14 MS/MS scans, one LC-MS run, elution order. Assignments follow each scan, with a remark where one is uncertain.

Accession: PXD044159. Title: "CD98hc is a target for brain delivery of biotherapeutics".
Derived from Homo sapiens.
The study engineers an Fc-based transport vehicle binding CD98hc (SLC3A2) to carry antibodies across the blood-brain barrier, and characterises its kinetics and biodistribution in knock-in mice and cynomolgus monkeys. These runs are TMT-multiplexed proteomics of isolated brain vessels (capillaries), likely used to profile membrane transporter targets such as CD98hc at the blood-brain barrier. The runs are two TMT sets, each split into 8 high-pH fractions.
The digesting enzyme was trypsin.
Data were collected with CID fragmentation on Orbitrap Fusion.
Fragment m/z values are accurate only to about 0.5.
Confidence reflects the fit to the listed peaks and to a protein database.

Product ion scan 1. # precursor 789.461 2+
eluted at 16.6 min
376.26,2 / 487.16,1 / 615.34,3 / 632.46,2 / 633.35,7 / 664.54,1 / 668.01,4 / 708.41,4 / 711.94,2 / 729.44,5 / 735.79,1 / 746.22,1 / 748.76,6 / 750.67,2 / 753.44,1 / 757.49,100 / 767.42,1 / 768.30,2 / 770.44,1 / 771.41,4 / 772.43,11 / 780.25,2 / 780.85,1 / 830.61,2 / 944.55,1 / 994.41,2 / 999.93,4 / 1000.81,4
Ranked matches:
1. (+229.16)-RQQQLTAM(+15.99)K(+229.16) | very likely
Modified residues: a TMT 6/10/11-plex tag on the N-terminus, oxidation on M8 and a TMT 6/10/11-plex tag on K9 | Matched intensity: 0% | Residues whose order the peaks leave open: R1-K9
Peak assignments: no ion series assigned

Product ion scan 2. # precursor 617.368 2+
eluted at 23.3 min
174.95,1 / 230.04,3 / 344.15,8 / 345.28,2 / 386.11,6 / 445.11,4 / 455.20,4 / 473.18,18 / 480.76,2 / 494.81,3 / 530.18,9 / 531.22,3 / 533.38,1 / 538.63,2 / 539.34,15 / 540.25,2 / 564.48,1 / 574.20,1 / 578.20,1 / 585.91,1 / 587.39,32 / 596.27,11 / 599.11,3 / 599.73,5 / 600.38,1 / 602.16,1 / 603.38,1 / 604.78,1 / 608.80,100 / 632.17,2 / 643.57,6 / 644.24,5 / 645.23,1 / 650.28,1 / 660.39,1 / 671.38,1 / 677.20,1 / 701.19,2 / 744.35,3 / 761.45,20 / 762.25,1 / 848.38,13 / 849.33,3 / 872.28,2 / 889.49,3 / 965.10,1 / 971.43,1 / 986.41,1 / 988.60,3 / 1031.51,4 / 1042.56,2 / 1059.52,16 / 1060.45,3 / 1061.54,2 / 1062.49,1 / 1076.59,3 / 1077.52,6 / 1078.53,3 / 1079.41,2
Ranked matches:
1. (+229.16)-RFVEQVAR | near certain
Modified residues: a TMT 6/10/11-plex tag on the N-terminus | Matched intensity: 32% | Residues whose order the peaks leave open: none
Peak assignments:
174.95,1 ? / 230.04,3 ? / 344.15,8 ? / 345.28,2 ? / 386.11,6 b1 / 445.11,4 ? / 455.20,4 y4-18 / 473.18,18 y4 / 480.76,2 ? / 494.81,3 ? / 530.18,9 b7^2 / 531.22,3 ? / 533.38,1 ? / 538.63,2 ? / 539.34,15 ? / 540.25,2 ? / 564.48,1 ? / 574.20,1 ? / 578.20,1 ? / 585.91,1 ? / 587.39,32 ? / 596.27,11 ? / 599.11,3 ? / 599.73,5 ? / 600.38,1 ? / 602.16,1 ? / 603.38,1 ? / 604.78,1 ? / 608.80,100 ? / 632.17,2 b3 / 643.57,6 ? / 644.24,5 ? / 645.23,1 ? / 650.28,1 ? / 660.39,1 ? / 671.38,1 ? / 677.20,1 ? / 701.19,2 y6 / 744.35,3 b4-17 / 761.45,20 b4 / 762.25,1 b4 iso1 / 848.38,13 y7 / 849.33,3 y7 iso1 / 872.28,2 b5-17 / 889.49,3 b5 / 965.10,1 ? / 971.43,1 ? / 986.41,1 ? / 988.60,3 b6 / 1031.51,4 a7 / 1042.56,2 ? / 1059.52,16 b7 / 1060.45,3 b7 iso1 / 1061.54,2 ? / 1062.49,1 ? / 1076.59,3 ? / 1077.52,6 ? / 1078.53,3 ? / 1079.41,2 ?

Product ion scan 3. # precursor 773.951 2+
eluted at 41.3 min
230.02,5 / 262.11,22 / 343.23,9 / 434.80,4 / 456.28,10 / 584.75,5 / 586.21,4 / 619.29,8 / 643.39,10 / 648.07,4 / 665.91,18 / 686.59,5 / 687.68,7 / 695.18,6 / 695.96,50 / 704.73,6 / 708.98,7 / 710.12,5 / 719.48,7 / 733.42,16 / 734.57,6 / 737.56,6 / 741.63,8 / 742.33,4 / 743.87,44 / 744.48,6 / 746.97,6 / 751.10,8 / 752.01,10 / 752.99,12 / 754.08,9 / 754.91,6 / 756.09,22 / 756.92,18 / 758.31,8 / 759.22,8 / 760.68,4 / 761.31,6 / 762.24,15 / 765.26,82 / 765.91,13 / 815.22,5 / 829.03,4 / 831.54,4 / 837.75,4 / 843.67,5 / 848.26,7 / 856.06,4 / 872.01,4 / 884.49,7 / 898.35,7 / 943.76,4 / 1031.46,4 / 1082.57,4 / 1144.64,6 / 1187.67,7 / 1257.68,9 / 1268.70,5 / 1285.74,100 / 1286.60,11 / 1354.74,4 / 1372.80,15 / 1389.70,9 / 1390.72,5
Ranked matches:
1. (+229.16)-IIYRPVAGGESR | very likely
Modified residues: a TMT 6/10/11-plex tag on the N-terminus | Matched intensity: 42% | Residues whose order the peaks leave open: R4-E10
Peak assignments:
230.02,5 ? / 262.11,22 y2 / 343.23,9 b1 / 434.80,4 ? / 456.28,10 b2 / 584.75,5 ? / 586.21,4 ? / 619.29,8 b3 / 643.39,10 b10^2 / 648.07,4 ? / 665.91,18 ? / 686.59,5 ? / 687.68,7 ? / 695.18,6 ? / 695.96,50 ? / 704.73,6 ? / 708.98,7 ? / 710.12,5 ? / 719.48,7 ? / 733.42,16 ? / 734.57,6 ? / 737.56,6 ? / 741.63,8 ? / 742.33,4 ? / 743.87,44 ? / 744.48,6 ? / 746.97,6 ? / 751.10,8 ? / 752.01,10 ? / 752.99,12 ? / 754.08,9 ? / 754.91,6 ? / 756.09,22 ? / 756.92,18 ? / 758.31,8 b4-17 / 759.22,8 ? / 760.68,4 ? / 761.31,6 ? / 762.24,15 ? / 765.26,82 p-18^2 / 765.91,13 p-17^2 / 815.22,5 ? / 829.03,4 ? / 831.54,4 ? / 837.75,4 ? / 843.67,5 ? / 848.26,7 ? / 856.06,4 ? / 872.01,4 ? / 884.49,7 ? / 898.35,7 ? / 943.76,4 ? / 1031.46,4 ? / 1082.57,4 b8-17 / 1144.64,6 ? / 1187.67,7 y11-17 / 1257.68,9 a10 / 1268.70,5 b10-17 / 1285.74,100 b10 / 1286.60,11 b10 iso1 / 1354.74,4 b11-18 / 1372.80,15 b11 / 1389.70,9 ? / 1390.72,5 ?

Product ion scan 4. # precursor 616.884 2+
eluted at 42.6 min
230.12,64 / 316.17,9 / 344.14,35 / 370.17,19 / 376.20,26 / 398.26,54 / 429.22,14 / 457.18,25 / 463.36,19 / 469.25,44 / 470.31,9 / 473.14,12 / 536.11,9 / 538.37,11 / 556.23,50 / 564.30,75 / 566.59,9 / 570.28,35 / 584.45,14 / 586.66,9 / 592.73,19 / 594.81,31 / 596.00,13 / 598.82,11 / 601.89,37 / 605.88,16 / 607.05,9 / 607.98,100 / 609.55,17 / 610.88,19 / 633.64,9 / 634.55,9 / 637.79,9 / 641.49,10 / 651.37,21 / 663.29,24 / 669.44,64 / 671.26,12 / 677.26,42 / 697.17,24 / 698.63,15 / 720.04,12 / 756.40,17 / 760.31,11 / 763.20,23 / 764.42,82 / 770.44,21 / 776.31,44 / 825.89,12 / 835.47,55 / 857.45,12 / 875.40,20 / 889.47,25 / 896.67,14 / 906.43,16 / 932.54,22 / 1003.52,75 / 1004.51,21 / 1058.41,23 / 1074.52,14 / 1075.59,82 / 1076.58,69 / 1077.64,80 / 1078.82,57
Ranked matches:
1. (+229.16)-PAASITSK(+229.16) | very likely
Modified residues: a TMT 6/10/11-plex tag on the N-terminus and a TMT 6/10/11-plex tag on K8 | Matched intensity: 40% | Residues whose order the peaks leave open: none
Peak assignments:
230.12,64 ? / 316.17,9 ? / 344.14,35 ? / 370.17,19 a2 / 376.20,26 y1 / 398.26,54 b2 / 429.22,14 ? / 457.18,25 ? / 463.36,19 y2 / 469.25,44 b3 / 470.31,9 b3 iso1 / 473.14,12 ? / 536.11,9 ? / 538.37,11 ? / 556.23,50 b4 / 564.30,75 y3 / 566.59,9 ? / 570.28,35 ? / 584.45,14 ? / 586.66,9 ? / 592.73,19 ? / 594.81,31 ? / 596.00,13 ? / 598.82,11 ? / 601.89,37 ? / 605.88,16 ? / 607.05,9 ? / 607.98,100 p-18^2 / 609.55,17 ? / 610.88,19 ? / 633.64,9 ? / 634.55,9 ? / 637.79,9 ? / 641.49,10 ? / 651.37,21 b5-18 / 663.29,24 ? / 669.44,64 b5 / 671.26,12 ? / 677.26,42 y4 / 697.17,24 ? / 698.63,15 ? / 720.04,12 ? / 756.40,17 ? / 760.31,11 ? / 763.20,23 ? / 764.42,82 y5 / 770.44,21 b6 / 776.31,44 ? / 825.89,12 ? / 835.47,55 y6 / 857.45,12 b7 / 875.40,20 ? / 889.47,25 y7-17 / 896.67,14 ? / 906.43,16 y7 / 932.54,22 ? / 1003.52,75 ? / 1004.51,21 ? / 1058.41,23 ? / 1074.52,14 ? / 1075.59,82 ? / 1076.58,69 ? / 1077.64,80 ? / 1078.82,57 ?

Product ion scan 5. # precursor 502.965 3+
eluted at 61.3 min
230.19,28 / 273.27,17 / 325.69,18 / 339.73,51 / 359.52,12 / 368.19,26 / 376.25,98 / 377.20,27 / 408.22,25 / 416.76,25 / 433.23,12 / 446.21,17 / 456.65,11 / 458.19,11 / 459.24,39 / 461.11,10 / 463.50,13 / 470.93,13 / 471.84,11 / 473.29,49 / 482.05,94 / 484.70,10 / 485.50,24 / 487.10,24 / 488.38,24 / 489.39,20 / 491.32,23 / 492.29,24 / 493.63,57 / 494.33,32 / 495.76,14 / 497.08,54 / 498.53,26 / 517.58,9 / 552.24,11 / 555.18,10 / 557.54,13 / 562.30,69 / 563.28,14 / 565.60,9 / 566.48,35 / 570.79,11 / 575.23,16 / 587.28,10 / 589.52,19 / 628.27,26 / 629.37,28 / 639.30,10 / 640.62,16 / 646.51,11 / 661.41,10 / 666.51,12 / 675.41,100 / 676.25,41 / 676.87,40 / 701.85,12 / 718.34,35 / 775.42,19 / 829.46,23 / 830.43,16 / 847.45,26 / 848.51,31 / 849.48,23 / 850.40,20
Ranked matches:
1. (+229.16)-RYEGPLWK(+229.16) | near certain
Modified residues: a TMT 6/10/11-plex tag on the N-terminus and a TMT 6/10/11-plex tag on K8 | Matched intensity: 37% | Residues whose order the peaks leave open: R1-E3
Peak assignments:
230.19,28 ? / 273.27,17 ? / 325.69,18 ? / 339.73,51 b3^2 / 359.52,12 ? / 368.19,26 b4^2 / 376.25,98 y1 / 377.20,27 y1 iso1 / 408.22,25 ? / 416.76,25 b5^2 / 433.23,12 ? / 446.21,17 ? / 456.65,11 ? / 458.19,11 ? / 459.24,39 ? / 461.11,10 ? / 463.50,13 ? / 470.93,13 ? / 471.84,11 ? / 473.29,49 b6^2 / 482.05,94 ? / 484.70,10 ? / 485.50,24 ? / 487.10,24 ? / 488.38,24 ? / 489.39,20 ? / 491.32,23 ? / 492.29,24 ? / 493.63,57 ? / 494.33,32 ? / 495.76,14 ? / 497.08,54 p-18^3 / 498.53,26 ? / 517.58,9 ? / 552.24,11 ? / 555.18,10 ? / 557.54,13 ? / 562.30,69 y2 / 563.28,14 y2 iso1 / 565.60,9 ? / 566.48,35 b7^2 / 570.79,11 ? / 575.23,16 ? / 587.28,10 ? / 589.52,19 ? / 628.27,26 ? / 629.37,28 ? / 639.30,10 ? / 640.62,16 ? / 646.51,11 ? / 661.41,10 ? / 666.51,12 ? / 675.41,100 y3 / 676.25,41 y3 iso1 / 676.87,40 ? / 701.85,12 ? / 718.34,35 ? / 775.42,19 ? / 829.46,23 y5 / 830.43,16 ? / 847.45,26 ? / 848.51,31 ? / 849.48,23 ? / 850.40,20 ?

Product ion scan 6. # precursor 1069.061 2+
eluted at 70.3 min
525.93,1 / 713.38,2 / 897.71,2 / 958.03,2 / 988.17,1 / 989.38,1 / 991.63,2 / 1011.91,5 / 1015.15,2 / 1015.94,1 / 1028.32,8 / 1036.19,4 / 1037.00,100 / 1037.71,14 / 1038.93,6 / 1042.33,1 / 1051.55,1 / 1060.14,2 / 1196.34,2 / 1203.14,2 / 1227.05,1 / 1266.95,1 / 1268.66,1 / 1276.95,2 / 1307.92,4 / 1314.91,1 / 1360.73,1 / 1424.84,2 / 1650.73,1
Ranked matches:
1. (+229.16)-TRPEFYLNSYM(+15.99)NK(+229.16) | toss-up
Peak assignments:
525.93,1 ? / 713.38,2 b4 / 897.71,2 ? / 958.03,2 ? / 988.17,1 ? / 989.38,1 ? / 991.63,2 ? / 1011.91,5 ? / 1015.15,2 ? / 1015.94,1 ? / 1028.32,8 ? / 1036.19,4 ? / 1037.00,100 ? / 1037.71,14 ? / 1038.93,6 ? / 1042.33,1 ? / 1051.55,1 ? / 1060.14,2 p-18^2 / 1196.34,2 ? / 1203.14,2 ? / 1227.05,1 ? / 1266.95,1 ? / 1268.66,1 ? / 1276.95,2 ? / 1307.92,4 ? / 1314.91,1 ? / 1360.73,1 ? / 1424.84,2 ? / 1650.73,1 ?

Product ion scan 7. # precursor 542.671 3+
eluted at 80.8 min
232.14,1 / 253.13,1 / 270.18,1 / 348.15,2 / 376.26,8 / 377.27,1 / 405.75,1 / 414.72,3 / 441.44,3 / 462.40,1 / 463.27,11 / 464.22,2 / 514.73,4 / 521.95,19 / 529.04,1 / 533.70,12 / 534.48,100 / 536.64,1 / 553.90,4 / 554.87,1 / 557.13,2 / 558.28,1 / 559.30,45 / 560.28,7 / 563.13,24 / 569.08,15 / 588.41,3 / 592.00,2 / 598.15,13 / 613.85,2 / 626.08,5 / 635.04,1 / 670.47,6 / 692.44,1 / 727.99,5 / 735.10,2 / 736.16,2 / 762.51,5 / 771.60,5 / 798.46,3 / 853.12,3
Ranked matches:
1. (+229.16)-LTDIRPIPDK(+229.16) | likely
Peak assignments:
232.14,1 ? / 253.13,1 ? / 270.18,1 ? / 348.15,2 ? / 376.26,8 y1 / 377.27,1 y1 iso1 / 405.75,1 ? / 414.72,3 b5^2 / 441.44,3 ? / 462.40,1 ? / 463.27,11 b6^2 / 464.22,2 ? / 514.73,4 ? / 521.95,19 ? / 529.04,1 ? / 533.70,12 ? / 534.48,100 y7^2 / 536.64,1 ? / 553.90,4 ? / 554.87,1 ? / 557.13,2 ? / 558.28,1 ? / 559.30,45 b3 / 560.28,7 b3 iso1 / 563.13,24 ? / 569.08,15 ? / 588.41,3 y3 / 592.00,2 y8^2 / 598.15,13 ? / 613.85,2 ? / 626.08,5 b9^2 / 635.04,1 ? / 670.47,6 ? / 692.44,1 ? / 727.99,5 ? / 735.10,2 ? / 736.16,2 ? / 762.51,5 ? / 771.60,5 ? / 798.46,3 y5 / 853.12,3 ?

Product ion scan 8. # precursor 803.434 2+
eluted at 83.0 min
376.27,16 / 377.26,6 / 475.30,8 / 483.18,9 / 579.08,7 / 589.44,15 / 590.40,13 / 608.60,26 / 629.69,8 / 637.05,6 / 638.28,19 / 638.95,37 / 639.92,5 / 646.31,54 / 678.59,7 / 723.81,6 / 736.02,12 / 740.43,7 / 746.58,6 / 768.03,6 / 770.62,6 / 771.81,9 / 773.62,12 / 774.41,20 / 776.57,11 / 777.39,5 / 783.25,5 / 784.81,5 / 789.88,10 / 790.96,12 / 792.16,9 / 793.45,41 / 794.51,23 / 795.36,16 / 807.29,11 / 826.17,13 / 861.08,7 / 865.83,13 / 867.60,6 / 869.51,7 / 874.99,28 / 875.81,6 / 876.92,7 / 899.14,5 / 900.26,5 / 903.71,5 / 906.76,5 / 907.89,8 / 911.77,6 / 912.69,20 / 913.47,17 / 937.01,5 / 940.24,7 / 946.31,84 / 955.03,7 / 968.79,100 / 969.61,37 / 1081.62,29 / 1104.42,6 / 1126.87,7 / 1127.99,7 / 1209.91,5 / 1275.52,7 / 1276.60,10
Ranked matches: not identified

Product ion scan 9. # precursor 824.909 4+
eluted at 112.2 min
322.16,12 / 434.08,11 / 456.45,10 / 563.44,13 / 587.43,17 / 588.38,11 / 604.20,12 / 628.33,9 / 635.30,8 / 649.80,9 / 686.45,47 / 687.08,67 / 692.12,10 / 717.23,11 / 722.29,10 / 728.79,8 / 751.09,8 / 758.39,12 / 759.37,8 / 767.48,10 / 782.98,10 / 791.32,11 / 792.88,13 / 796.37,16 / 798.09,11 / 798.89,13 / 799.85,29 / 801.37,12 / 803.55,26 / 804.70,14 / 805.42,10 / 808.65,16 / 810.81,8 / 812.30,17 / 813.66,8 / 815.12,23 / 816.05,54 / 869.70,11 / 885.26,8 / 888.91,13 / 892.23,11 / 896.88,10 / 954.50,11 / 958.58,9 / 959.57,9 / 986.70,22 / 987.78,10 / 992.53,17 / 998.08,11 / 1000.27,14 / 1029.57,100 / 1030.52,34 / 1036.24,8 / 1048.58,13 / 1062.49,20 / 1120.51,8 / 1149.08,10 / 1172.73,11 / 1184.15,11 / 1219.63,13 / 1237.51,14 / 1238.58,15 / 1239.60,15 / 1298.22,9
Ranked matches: not identified

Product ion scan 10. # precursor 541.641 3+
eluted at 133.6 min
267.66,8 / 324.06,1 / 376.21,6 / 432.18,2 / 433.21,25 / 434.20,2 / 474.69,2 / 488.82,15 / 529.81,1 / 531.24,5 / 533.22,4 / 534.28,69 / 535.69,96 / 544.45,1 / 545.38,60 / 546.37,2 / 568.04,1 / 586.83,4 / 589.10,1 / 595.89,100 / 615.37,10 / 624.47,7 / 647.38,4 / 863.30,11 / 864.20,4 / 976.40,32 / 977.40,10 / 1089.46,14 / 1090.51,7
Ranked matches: none found

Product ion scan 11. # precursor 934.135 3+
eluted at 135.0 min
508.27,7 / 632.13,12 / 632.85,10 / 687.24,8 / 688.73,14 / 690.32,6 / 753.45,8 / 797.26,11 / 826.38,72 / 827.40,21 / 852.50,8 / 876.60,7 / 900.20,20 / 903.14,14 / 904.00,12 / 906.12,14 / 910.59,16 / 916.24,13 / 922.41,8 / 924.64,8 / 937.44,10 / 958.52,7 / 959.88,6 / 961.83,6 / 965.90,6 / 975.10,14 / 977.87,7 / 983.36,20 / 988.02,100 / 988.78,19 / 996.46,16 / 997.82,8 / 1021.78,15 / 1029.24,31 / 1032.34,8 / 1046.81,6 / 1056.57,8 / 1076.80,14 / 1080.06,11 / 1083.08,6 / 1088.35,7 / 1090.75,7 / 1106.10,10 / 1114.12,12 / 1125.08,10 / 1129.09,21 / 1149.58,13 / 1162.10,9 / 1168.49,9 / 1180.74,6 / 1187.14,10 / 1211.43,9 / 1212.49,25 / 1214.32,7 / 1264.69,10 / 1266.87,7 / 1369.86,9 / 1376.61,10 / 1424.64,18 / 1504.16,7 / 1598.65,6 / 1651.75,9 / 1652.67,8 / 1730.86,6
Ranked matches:
1. (+229.16)-DDVEFISDLIAC(+57.02)LLQGC(+57.02)YQRR | long shot
2. (+229.16)-AEDMAELTC(+57.02)LNEASVLHNLRER | long shot
More than one sequence is compatible with the scan.
Peak assignments, assuming the first:
508.27,7 ? / 632.13,12 ? / 632.85,10 ? / 687.24,8 ? / 688.73,14 b10^2 / 690.32,6 ? / 753.45,8 ? / 797.26,11 ? / 826.38,72 y13^2 / 827.40,21 ? / 852.50,8 ? / 876.60,7 ? / 900.20,20 ? / 903.14,14 ? / 904.00,12 ? / 906.12,14 ? / 910.59,16 ? / 916.24,13 ? / 922.41,8 ? / 924.64,8 ? / 937.44,10 ? / 958.52,7 ? / 959.88,6 ? / 961.83,6 ? / 965.90,6 ? / 975.10,14 ? / 977.87,7 ? / 983.36,20 y16^2 / 988.02,100 ? / 988.78,19 ? / 996.46,16 ? / 997.82,8 ? / 1021.78,15 ? / 1029.24,31 ? / 1032.34,8 ? / 1046.81,6 ? / 1056.57,8 ? / 1076.80,14 ? / 1080.06,11 ? / 1083.08,6 ? / 1088.35,7 ? / 1090.75,7 ? / 1106.10,10 ? / 1114.12,12 ? / 1125.08,10 ? / 1129.09,21 ? / 1149.58,13 ? / 1162.10,9 ? / 1168.49,9 ? / 1180.74,6 ? / 1187.14,10 ? / 1211.43,9 ? / 1212.49,25 ? / 1214.32,7 ? / 1264.69,10 ? / 1266.87,7 ? / 1369.86,9 ? / 1376.61,10 b10 / 1424.64,18 y11 / 1504.16,7 ? / 1598.65,6 ? / 1651.75,9 ? / 1652.67,8 ? / 1730.86,6 ?

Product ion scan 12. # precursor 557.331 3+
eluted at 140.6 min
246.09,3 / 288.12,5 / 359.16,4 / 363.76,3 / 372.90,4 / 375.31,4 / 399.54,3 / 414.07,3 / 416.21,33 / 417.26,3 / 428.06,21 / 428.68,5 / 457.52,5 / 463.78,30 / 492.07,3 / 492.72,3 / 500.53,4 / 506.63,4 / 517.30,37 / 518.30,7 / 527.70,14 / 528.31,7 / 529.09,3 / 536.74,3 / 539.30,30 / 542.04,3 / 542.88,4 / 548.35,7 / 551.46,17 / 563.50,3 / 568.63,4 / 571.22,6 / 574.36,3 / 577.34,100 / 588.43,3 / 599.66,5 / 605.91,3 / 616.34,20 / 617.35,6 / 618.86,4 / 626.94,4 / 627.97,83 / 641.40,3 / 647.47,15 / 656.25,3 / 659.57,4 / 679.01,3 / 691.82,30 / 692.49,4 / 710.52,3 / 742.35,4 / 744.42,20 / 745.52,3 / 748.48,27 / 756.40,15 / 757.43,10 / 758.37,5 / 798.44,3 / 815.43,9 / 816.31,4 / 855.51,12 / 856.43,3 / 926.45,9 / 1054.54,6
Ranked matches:
1. (+229.16)-LGLGADVAQVTGALR | near certain
Modified residues: a TMT 6/10/11-plex tag on the N-terminus | Matched intensity: 73% | Residues whose order the peaks leave open: L1-A5
Peak assignments:
246.09,3 ? / 288.12,5 y2 / 359.16,4 y3 / 363.76,3 ? / 372.90,4 ? / 375.31,4 ? / 399.54,3 ? / 414.07,3 ? / 416.21,33 y4 / 417.26,3 y4 iso1 / 428.06,21 b7^2 / 428.68,5 ? / 457.52,5 ? / 463.78,30 b8^2 / 492.07,3 ? / 492.72,3 ? / 500.53,4 ? / 506.63,4 ? / 517.30,37 y5 / 518.30,7 y5 iso1 / 527.70,14 b9^2 / 528.31,7 ? / 529.09,3 ? / 536.74,3 ? / 539.30,30 ? / 542.04,3 ? / 542.88,4 ? / 548.35,7 ? / 551.46,17 ? / 563.50,3 ? / 568.63,4 ? / 571.22,6 ? / 574.36,3 ? / 577.34,100 b10^2 / 588.43,3 ? / 599.66,5 ? / 605.91,3 ? / 616.34,20 y6 / 617.35,6 y6 iso1 / 618.86,4 ? / 626.94,4 ? / 627.97,83 b11^2 / 641.40,3 b5 / 647.47,15 b12-18^2 / 656.25,3 ? / 659.57,4 ? / 679.01,3 ? / 691.82,30 b13^2 / 692.49,4 ? / 710.52,3 ? / 742.35,4 ? / 744.42,20 y7 / 745.52,3 y7 iso1 / 748.48,27 b14^2 / 756.40,15 b6 / 757.43,10 ? / 758.37,5 ? / 798.44,3 y8-17 / 815.43,9 y8 / 816.31,4 y8 iso1 / 855.51,12 b7 / 856.43,3 b7 iso1 / 926.45,9 b8 / 1054.54,6 b9

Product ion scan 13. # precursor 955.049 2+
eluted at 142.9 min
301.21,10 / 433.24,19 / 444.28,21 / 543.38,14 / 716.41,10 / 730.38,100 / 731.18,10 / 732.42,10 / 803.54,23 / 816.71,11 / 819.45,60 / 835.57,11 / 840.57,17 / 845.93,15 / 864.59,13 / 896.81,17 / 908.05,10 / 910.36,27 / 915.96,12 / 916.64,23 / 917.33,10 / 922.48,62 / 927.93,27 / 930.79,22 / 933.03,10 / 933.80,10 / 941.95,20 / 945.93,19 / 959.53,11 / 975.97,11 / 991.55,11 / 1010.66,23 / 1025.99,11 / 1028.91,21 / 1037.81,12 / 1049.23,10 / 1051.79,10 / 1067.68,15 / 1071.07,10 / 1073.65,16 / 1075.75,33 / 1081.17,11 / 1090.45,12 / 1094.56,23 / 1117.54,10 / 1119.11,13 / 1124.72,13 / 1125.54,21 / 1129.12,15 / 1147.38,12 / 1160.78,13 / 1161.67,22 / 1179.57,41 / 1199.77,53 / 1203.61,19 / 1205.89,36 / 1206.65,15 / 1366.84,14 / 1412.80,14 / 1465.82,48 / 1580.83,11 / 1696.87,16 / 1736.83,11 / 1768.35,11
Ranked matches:
1. (+229.16)-VDVYIMTQPLSGK(+229.16) | near certain
Modified residues: a TMT 6/10/11-plex tag on the N-terminus and a TMT 6/10/11-plex tag on K13 | Matched intensity: 38% | Residues whose order the peaks leave open: T7-Q8, P9-S11, G12-K13
Peak assignments:
301.21,10 a1 / 433.24,19 y2 / 444.28,21 b2 / 543.38,14 b3 / 716.41,10 ? / 730.38,100 y5 / 731.18,10 ? / 732.42,10 ? / 803.54,23 ? / 816.71,11 ? / 819.45,60 b5 / 835.57,11 ? / 840.57,17 ? / 845.93,15 ? / 864.59,13 ? / 896.81,17 ? / 908.05,10 ? / 910.36,27 ? / 915.96,12 ? / 916.64,23 ? / 917.33,10 ? / 922.48,62 a6 / 927.93,27 ? / 930.79,22 ? / 933.03,10 ? / 933.80,10 ? / 941.95,20 ? / 945.93,19 p-18^2 / 959.53,11 y7 / 975.97,11 ? / 991.55,11 ? / 1010.66,23 ? / 1025.99,11 ? / 1028.91,21 ? / 1037.81,12 ? / 1049.23,10 ? / 1051.79,10 ? / 1067.68,15 ? / 1071.07,10 ? / 1073.65,16 ? / 1075.75,33 ? / 1081.17,11 ? / 1090.45,12 y8 / 1094.56,23 ? / 1117.54,10 ? / 1119.11,13 ? / 1124.72,13 ? / 1125.54,21 ? / 1129.12,15 ? / 1147.38,12 ? / 1160.78,13 ? / 1161.67,22 b8-18 / 1179.57,41 b8 / 1199.77,53 ? / 1203.61,19 y9 / 1205.89,36 ? / 1206.65,15 ? / 1366.84,14 y10 / 1412.80,14 ? / 1465.82,48 y11 / 1580.83,11 y12 / 1696.87,16 ? / 1736.83,11 ? / 1768.35,11 ?

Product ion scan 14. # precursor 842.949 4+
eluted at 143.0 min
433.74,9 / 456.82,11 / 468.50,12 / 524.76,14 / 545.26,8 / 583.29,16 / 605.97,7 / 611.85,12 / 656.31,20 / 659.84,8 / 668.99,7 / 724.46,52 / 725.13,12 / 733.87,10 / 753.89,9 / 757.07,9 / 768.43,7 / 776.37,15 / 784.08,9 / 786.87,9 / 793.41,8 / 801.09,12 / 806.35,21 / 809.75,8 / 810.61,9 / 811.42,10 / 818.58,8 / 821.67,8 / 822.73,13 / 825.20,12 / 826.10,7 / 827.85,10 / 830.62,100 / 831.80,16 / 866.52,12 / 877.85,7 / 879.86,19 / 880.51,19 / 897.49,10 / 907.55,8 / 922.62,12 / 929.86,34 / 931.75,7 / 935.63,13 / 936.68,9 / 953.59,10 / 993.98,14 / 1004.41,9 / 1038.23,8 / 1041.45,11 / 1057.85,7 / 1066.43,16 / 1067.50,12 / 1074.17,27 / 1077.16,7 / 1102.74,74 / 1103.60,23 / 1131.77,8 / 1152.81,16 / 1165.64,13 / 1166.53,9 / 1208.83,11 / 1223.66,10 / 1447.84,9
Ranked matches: not identified